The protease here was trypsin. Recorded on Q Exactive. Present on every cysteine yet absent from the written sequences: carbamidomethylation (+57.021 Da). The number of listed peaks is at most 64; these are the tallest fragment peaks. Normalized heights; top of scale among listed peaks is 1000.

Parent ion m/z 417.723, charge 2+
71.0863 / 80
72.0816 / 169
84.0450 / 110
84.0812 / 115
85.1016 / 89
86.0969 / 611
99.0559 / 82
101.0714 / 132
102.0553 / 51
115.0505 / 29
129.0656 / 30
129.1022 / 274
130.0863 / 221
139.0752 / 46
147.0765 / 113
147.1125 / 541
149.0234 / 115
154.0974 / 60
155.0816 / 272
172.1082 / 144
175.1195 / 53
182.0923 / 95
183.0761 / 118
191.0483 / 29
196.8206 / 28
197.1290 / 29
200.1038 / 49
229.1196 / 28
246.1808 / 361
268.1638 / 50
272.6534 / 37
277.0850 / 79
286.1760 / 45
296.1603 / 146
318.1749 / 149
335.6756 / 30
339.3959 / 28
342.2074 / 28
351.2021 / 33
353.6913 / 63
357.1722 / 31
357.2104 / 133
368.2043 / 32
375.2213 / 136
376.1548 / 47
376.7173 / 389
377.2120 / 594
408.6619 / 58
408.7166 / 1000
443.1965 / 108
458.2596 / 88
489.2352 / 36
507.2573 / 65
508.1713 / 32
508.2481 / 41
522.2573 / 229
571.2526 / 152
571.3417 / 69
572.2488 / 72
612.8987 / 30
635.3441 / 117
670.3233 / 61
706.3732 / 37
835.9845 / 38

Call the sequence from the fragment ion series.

The precursor is at m/z 417.723, its charge is 2+, and its neutral mass is 833.431 Da.

y series, C-terminal residue first, counted from water plus a proton (19.018):
y1 147.1125: +128.0947 = K
y2 246.1808: +99.0683 = V
y3 375.2213: +129.0405 = E
y4 522.2573: +147.0360 = M(+15.99)
y5 635.3441: +113.0868 = L/I
y6 706.3732: +71.0291 = A
The gap from the last y ion to the whole peptide (MH+) is 128.07, which corresponds to Q

Peptide match QALM[+15.9949]EVK; calc. mass 833.432 Da. Note that the steps do not separate L from I.

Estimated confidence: 99%
Ion assignments:
- Imm-V, 72.0816
- Imm-E-H2O, 84.0450
- Imm-K-NH3, 84.0812
- Imm-L/I, 86.0969
- a1, 101.0714
- Imm-E, 102.0553
- y1-H2O, 129.1022
- y1-NH3, 130.0863
- y1, 147.1125
- a2, 172.1082
- b2-H2O, 182.0923
- b2-NH3, 183.0761
- b2, 200.1038
- internal EV, 229.1196
- y2, 246.1808
- internal M[+15.9949]E, 277.0850
- y5-CH4SO++, 286.1760
- b3-NH3, 296.1603
- y5++, 318.1749
- y6++, 353.6913
- y3-H2O, 357.2104
- y3, 375.2213
- internal M[+15.9949]EV, 376.1548
- prec-H2O++, 408.7166
- b4-NH3, 443.1965
- y4-CH4SO, 458.2596
- internal LM[+15.9949]EV, 489.2352
- y4, 522.2573
- b5-H2O, 571.2526
- y5-CH4SO, 571.3417
- b5-NH3, 572.2488
- y5, 635.3441
- b6-H2O, 670.3233
- y6, 706.3732